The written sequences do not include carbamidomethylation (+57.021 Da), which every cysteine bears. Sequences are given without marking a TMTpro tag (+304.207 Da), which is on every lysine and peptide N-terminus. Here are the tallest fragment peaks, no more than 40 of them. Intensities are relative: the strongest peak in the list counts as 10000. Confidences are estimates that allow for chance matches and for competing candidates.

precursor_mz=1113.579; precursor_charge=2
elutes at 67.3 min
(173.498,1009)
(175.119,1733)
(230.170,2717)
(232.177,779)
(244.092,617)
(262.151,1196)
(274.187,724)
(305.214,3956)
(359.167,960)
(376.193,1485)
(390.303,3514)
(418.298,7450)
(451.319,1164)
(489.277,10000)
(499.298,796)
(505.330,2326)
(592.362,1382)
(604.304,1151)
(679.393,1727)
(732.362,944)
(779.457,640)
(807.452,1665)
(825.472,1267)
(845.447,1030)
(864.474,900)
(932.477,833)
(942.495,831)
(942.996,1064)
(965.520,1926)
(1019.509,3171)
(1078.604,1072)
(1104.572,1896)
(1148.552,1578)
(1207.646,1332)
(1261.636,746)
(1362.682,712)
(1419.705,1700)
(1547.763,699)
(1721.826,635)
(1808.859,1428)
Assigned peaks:
mz,ion
175.119,y1 +R
262.151,y2 +S
376.193,y3 +N
489.277,y4 +I
604.304,y5 +D
732.362,y6 +Q
845.447,y7 +L
932.477,y8 +S
1019.509,y9 +S
1148.552,y10 +E
1261.636,y11 +I
1362.682,y12 +T
1419.705,y13 +G
1547.763,y14 +Q
1721.826,y16 +SS
1808.859,y17 +S
418.298,b1 +L
505.330,b2 +S
592.362,b3 +S
679.393,b4 +S
807.452,b5 +Q
864.474,b6 +G
965.520,b7 +T
1078.604,b8 +I
1207.646,b9 +E
359.167,y3-17
390.303,a1
779.457,a5
1104.572,p-18^2
244.092,int QD
305.214,whole tag
Best match: LSSSQGTIESSLQDINSR (confidence 0.99)
PTMs: only the fixed ones
Molecular formula: C85[13C]7H157N25[15N]2O36
Intensity explained: 85%
From protein: Serine/threonine-protein kinase TBK1 (Tbk1, D4A7D3)
Protein's organism: Rattus norvegicus

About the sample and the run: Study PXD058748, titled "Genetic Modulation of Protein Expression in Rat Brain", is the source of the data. Taxon: Rattus norvegicus. Sample details: material: whole brain. The proteins were cleaved with trypsin. These are HCD spectra acquired on Orbitrap Fusion.